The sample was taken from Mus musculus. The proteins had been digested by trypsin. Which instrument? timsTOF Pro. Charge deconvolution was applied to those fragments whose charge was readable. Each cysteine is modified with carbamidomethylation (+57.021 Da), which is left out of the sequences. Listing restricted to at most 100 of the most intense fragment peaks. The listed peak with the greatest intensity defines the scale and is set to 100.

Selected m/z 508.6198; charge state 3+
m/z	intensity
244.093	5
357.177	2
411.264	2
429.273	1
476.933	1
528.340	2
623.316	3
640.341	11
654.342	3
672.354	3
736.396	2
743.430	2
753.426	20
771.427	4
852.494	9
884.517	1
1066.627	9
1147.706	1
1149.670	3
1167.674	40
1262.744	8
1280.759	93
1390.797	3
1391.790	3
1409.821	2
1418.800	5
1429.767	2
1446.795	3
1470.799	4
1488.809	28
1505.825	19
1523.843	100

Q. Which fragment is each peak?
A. y5 at 640.341; y6 at 753.426; y7 at 852.494; y8 at 1066.627; y9 at 1167.674; y10 at 1280.759; b2 at 244.093; b3 at 357.177; b5 at 672.354; b6 at 771.427; b7 at 884.517; y5-NH3 at 623.316; y6-NH3 at 736.396; y9-H2O at 1149.670; y10-H2O at 1262.744; y11-H2O at 1390.797; y11-NH3 at 1391.790; b5-H2O at 654.342; a6 at 743.430; precursor at 1523.843; LTK(+86.04)-H2O internal at 411.264; LTK(+86.04) internal at 429.273; LTK(+86.04)V internal at 528.340

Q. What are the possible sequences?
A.
1) DQLTK(+86.04)VLQEHVK (confidence 90%)

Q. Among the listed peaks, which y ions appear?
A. y5, y6, y7, y8, y9 and y10.

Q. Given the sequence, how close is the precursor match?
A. The computed m/z is 508.6191; the error is therefore +1.4 ppm.

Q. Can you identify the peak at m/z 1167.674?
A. m/z 1167.674 is identified as y9, representing the last 9 residues (TKVLQEHVK), charge 1+.

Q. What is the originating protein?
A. Acyl-coenzyme A synthetase ACSM2, mitochondrial (Acsm2, Q8K0L3), residues 522 to 533.